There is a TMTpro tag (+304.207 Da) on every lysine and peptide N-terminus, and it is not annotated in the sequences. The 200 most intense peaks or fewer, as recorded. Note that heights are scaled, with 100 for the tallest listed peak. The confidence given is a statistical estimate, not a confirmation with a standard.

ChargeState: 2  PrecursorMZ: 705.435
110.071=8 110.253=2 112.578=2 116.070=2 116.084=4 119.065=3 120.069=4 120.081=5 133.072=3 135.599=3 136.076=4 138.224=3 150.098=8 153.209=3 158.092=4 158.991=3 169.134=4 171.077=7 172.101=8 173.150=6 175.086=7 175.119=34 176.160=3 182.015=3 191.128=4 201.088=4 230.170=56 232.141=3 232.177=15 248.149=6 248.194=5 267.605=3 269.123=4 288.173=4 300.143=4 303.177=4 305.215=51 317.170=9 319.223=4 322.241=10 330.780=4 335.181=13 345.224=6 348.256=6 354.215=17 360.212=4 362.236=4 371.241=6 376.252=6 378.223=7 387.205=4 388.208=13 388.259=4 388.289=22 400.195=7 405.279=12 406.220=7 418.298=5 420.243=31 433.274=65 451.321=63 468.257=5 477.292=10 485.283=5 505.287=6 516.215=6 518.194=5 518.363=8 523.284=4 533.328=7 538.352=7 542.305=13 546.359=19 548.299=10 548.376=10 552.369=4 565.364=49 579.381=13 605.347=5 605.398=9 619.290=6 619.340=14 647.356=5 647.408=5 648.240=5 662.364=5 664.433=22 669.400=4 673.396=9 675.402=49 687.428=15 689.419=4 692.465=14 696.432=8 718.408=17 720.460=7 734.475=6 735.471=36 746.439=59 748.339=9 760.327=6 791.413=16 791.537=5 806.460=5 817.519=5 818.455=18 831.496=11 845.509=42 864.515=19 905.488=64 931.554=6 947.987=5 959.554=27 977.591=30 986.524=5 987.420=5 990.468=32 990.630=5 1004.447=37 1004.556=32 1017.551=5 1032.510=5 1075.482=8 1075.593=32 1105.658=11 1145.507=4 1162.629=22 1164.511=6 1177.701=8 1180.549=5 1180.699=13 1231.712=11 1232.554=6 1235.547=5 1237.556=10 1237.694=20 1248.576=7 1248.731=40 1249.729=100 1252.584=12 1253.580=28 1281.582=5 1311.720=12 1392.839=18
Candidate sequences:
- QLEAVNK [98%]
Modifications: only the fixed ones
Molecular formula: C50[13C]14H110N12[15N]4O18
Bond coverage: 6 of 6
Neutral mass: 1408.855 Da
Residues the ladder does not order: none
Marked peaks: 305.22 tag ion; 405.28 a1; 433.27 b1; 451.32 y1; 518.36 a2; 546.36 b2; 565.36 y2; 647.41 a3; 664.43 y3; 675.40 b3; 696.43 precursor-H2O++; 735.47 y4; 746.44 b4; 845.51 b5; 864.52 y5; 931.55 a6; 959.55 b6; 977.59 y6

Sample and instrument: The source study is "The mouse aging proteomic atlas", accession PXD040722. Taxonomy: Mus musculus. Conditions of this sample: strain: C57BL/6J; genotype: wild type; mixed in run: ages 6, 15, 24 and 30 months. Proteins were subjected to digestion with trypsin. Instrument of acquisition: Orbitrap Fusion Lumos.